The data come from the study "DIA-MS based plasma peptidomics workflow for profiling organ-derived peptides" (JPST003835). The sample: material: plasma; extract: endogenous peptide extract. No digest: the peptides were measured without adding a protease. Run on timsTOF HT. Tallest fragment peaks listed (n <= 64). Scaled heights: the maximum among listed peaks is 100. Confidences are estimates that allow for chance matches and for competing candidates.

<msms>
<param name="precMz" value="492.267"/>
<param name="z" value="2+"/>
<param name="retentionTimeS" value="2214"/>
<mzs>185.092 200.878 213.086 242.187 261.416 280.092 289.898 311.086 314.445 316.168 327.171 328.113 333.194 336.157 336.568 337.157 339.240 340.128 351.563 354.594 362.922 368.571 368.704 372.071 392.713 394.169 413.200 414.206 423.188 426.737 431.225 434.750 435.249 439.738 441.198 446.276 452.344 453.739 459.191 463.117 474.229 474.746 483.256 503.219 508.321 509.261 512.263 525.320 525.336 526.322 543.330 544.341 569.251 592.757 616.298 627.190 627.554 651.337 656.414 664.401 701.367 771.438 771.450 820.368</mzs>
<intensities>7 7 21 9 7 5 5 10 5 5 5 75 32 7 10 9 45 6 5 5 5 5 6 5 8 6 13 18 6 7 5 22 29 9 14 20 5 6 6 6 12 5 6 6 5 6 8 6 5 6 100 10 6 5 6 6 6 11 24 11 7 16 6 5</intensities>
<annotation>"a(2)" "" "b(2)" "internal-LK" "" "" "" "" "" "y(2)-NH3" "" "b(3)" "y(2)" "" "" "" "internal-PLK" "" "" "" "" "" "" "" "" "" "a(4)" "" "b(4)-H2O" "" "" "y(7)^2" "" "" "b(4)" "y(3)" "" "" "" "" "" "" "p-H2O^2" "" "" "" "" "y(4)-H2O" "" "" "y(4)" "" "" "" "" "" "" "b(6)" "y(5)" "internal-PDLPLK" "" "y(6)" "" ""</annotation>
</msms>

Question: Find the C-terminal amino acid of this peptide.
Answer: Residue: tryptophan (W).

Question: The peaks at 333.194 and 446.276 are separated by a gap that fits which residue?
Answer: The distance between the peaks is 113.082, which fits the residue mass of leucine or isoleucine (L/I), 113.084.

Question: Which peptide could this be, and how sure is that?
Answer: DPDLPLKW (confidence 0.99)